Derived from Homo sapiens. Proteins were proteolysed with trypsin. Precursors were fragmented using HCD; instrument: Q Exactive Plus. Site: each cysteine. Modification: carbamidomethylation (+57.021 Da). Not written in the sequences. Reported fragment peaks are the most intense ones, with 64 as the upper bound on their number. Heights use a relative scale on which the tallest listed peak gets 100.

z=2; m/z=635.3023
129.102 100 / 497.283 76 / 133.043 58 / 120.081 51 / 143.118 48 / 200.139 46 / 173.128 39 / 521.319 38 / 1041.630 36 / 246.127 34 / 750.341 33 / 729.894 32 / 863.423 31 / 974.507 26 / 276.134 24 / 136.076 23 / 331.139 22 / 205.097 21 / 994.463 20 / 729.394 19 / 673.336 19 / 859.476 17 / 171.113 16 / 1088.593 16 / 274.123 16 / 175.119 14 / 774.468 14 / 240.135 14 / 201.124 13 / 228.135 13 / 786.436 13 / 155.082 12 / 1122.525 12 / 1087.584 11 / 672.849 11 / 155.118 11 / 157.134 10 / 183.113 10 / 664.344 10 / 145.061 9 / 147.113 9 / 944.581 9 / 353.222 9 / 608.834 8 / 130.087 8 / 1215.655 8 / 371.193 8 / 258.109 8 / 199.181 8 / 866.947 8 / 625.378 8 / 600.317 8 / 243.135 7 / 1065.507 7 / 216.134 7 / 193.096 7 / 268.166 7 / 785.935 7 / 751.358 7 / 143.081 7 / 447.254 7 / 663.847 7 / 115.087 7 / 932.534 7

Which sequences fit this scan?
FGAMLDMLTDR
Confidence in the match: almost certain
Not ruled out: none found

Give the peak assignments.
imm(F) 120.08
y1 175.12
b2 205.10
b3 276.13
y6 750.34
y7 863.42
y8 994.46
y9 1065.51
y10 1122.53

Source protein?
CDP-diacylglycerol--inositol 3-phosphatidyltransferase (CDIPT, O14735), residues 63 to 73.

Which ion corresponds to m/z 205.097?
m/z 205.097 corresponds to b2, i.e. the first 2 residues (FG), charge 1+.

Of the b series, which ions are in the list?
b2 and b3.

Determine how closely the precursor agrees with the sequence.
Compared with the calculated m/z (635.3019), the error amounts to +0.6 ppm.